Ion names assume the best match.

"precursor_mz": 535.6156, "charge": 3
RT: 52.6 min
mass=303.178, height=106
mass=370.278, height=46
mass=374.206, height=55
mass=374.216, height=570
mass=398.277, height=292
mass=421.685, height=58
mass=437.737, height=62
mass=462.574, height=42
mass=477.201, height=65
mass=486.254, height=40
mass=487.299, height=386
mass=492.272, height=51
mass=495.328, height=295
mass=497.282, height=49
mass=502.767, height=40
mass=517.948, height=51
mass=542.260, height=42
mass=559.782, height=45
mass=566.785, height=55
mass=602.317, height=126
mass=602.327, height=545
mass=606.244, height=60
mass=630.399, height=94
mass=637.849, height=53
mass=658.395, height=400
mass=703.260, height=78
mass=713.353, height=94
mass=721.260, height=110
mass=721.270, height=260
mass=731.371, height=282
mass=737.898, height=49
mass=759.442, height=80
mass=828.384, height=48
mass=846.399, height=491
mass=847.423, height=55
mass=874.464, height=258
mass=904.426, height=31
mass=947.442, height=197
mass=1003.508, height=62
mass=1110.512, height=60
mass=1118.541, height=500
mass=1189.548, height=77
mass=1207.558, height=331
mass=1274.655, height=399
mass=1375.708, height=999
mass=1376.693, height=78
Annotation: [(303.178, "y(3)"), (374.216, "y(4)"), (398.277, "b(4)"), (437.737, "b(8)++"), (477.201, "int(PYTD)"), (487.299, "y(5)"), (495.328, "b(5)"), (559.782, "b(10)++"), (602.327, "y(6)"), (606.244, "int(PYTDE)"), (630.399, "a(6)"), (658.395, "b(6)"), (713.353, "y(7)-H2O"), (721.270, "int(PYTDED)"), (731.371, "y(7)"), (759.442, "b(7)"), (828.384, "y(8)-H2O"), (846.399, "y(8)"), (874.464, "b(8)"), (947.442, "y(9)"), (1003.508, "b(9)"), (1110.512, "y(10)"), (1118.541, "b(10)"), (1189.548, "y(11)-H2O"), (1207.558, "y(11)")]
Assignment: KLGVPYTDEDIAGAR (0.99)
Chemical formula: C70H113N19O24
Monoisotopic mass: 1603.8206 Da
Intensity explained: 69%
Bonds covered: 9 of 14
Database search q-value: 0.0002
Measured neutral mass: 1603.825 Da

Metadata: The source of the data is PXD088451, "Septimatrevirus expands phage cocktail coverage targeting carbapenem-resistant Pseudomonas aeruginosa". Cleavage enzyme: trypsin. Analysis was carried out on timsTOF HT.